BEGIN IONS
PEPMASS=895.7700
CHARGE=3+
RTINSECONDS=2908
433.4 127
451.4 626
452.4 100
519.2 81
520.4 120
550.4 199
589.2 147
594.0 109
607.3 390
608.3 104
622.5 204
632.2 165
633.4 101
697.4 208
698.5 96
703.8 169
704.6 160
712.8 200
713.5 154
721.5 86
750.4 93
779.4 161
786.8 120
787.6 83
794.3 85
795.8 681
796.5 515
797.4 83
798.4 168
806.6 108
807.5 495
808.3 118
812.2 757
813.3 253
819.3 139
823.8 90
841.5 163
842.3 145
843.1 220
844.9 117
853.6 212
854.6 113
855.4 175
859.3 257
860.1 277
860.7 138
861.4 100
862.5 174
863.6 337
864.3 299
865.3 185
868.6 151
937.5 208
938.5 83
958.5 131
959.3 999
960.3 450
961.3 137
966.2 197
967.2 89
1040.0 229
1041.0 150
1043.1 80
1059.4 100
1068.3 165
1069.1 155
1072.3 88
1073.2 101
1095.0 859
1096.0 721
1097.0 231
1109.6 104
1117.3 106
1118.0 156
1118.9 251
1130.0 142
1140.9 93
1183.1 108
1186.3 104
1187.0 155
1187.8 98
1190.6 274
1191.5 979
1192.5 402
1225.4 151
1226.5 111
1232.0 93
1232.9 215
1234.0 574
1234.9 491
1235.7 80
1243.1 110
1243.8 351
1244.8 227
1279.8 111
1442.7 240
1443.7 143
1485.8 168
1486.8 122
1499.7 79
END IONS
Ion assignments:
  451.4 y1
  452.4 y1+i
  520.4 b3
  550.4 y2
  607.3 b4
  608.3 b4+i
  697.4 y3
  698.5 y3+i
  703.8 y10^2
  750.4 b12^2
  795.8 y12^2
  807.5 b14^2
  812.2 y4
  813.3 y4+i
  819.3 b6
  860.7 y13^2
  863.6 b15^2
  937.5 b16^2
  959.3 y5
  960.3 y5+i
  1040.0 y16^2
  1068.3 b18^2
  1118.0 b19^2 or y18-18^2
  1243.8 y9
  1244.8 y9+i
  1442.7 b11
  1443.7 b11+i
  1499.7 b12
Proposed peptides: {"(+304.21)-GASSPDM(+15.99)EPSYGGGLFDM(+15.99)VK(+304.21)": "99%"}
Formula: C102[13C]14H181N27[15N]2O39S2 | Precursor error: -1.5 ppm | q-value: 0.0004 | Protein match: Auxilin (Dnajc6, A0A8I6AMT9) | Residues: 63-82 | Precursor neutral mass: 2684.288 Da | Order not fixed by the main ion series: G1-S3, P5-D6, P9-S10

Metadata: The sample derives from Rattus rattus. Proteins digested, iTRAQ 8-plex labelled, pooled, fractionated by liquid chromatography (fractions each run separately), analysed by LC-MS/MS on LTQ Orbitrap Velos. Sample details: material: INS-1E insulinoma cells; strain: INS-1E. The proteins underwent trypsin digestion. Spectra from LTQ Orbitrap Velos, fragmentation method CID. Low-resolution MS/MS; allow 0.5 m/z on fragment masses.